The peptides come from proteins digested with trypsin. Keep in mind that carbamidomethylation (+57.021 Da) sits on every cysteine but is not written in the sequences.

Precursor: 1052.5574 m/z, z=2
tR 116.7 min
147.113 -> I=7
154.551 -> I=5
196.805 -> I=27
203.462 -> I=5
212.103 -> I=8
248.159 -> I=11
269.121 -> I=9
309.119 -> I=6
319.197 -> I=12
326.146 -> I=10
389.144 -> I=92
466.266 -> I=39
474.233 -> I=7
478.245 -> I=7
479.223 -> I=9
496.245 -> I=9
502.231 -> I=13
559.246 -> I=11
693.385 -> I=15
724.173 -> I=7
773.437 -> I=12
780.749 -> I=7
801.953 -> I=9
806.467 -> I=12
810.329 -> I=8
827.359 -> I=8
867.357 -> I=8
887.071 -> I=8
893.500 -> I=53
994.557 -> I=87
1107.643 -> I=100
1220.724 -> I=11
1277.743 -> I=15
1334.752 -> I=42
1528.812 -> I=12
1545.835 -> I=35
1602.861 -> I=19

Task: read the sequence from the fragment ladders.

The 2+ precursor ion, m/z 1052.5574, has neutral mass 2103.100 Da.

y-ion ladder, read starting at the C-terminus, from H2O plus a proton (19.018):
y1 147.113: +128.095 = K
y2 248.159: +101.046 = T
y3 319.197: +71.038 = A
y4 466.266: +147.069 = F
y6 693.385: +227.119 = perhaps A + R, or L/I + N, or Q + V (order unknown)
y7 806.467: +113.082 = L/I
y8 893.500: +87.033 = S
y9 994.557: +101.057 = T
y10 1107.643: +113.086 = L/I
y11 1220.724: +113.081 = L/I
y12 1277.743: +57.019 = G
y13 1334.752: +57.009 = G
y15 1545.835: +211.083 = perhaps N + P (order unknown)
y16 1602.861: +57.026 = G
How far from the last y ion to MH+? 501.25 = a stretch that the mass alone does not identify

b series, N-terminal residue first, counted from a proton (1.007):
b ion 389.144: +388.137 = a stretch that the mass alone does not identify
b ion 502.231: +113.087 = L/I
b ion 559.246: +57.015 = G
b ion 827.359: +268.113 = perhaps H + M (order unknown)

Sequence with mass gaps: <gap 388.137>LG<gap 211.083>GGLLTSL<gap 227.119>FATK. L = Leu or Ile.

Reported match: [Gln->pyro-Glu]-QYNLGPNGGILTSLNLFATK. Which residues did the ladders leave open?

388.137: [Gln->pyro-Glu]-QYN, 388.138 by calculation
211.083: PN, 211.096 by calculation
227.119: NL, 227.127 by calculation
Total: 2103.100 Da calculated, 2103.100 Da from the precursor.

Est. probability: 99%
Explained peaks: 1107.64 [y10] | 389.14 [b3] | 994.56 [y9] | 893.50 [y8] | 1334.75 [y13] | 466.27 [y4] | 1545.84 [y15] | 1602.86 [y16] | 693.39 [y6] | 1277.74 [y12] | 502.23 [b4] | 319.20 [y3] | 806.47 [y7] | 1528.81 [y15-NH3] | 773.44 [y15^2] | 248.16 [y2] | 1220.72 [y11] | 559.25 [b5] | 326.15 [int. GPNG] | 801.95 [y16^2] | 867.36 [b9-NH3] | 827.36 [b8] | 810.33 [b8-NH3] | 212.10 [int. PN] | 147.11 [y1] | 474.23 [a4]